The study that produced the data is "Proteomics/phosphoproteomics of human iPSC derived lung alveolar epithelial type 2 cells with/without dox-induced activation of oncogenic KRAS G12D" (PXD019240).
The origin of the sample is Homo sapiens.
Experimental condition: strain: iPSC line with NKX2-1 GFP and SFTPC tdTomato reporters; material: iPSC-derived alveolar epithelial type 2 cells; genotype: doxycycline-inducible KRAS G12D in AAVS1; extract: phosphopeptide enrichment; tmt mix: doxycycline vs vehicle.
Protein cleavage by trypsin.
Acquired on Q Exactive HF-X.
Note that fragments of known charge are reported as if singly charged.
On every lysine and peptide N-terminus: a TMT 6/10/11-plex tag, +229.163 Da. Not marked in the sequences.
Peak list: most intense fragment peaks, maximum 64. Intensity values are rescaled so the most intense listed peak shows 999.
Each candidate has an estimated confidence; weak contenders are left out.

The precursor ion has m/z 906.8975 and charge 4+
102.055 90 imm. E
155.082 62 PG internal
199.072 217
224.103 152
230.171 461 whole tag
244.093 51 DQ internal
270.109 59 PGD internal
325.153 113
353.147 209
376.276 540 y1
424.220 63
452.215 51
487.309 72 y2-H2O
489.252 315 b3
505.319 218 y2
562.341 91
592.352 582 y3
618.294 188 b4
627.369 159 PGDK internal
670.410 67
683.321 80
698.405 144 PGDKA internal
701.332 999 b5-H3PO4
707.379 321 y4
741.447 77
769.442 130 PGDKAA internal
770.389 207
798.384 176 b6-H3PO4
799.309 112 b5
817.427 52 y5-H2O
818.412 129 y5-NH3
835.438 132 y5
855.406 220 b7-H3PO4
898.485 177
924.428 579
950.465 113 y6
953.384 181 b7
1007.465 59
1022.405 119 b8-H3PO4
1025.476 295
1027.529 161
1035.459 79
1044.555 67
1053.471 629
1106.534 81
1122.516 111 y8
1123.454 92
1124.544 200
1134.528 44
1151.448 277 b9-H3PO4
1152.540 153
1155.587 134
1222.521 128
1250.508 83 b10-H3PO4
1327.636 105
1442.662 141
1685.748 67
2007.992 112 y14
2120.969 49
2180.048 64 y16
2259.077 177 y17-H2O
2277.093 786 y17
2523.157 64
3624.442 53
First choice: SGDET[+79.9663]PGS[+79.9663]EVPGDKAAEEQGDDQDSEK 99%
Molecular formula: C133[13C]12H231N34[15N]3O66P2; Precursor mass error: -1.0 ppm; Explained intensity: 61%; Cleavages seen: 14 of 26; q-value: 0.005; Taxon: Homo sapiens; Precursor neutral mass: 3623.561 Da; Residues whose order the peaks leave open: S1-D3, P6-G7, S8-V10, G12-D13, K14-Q19, G20-D21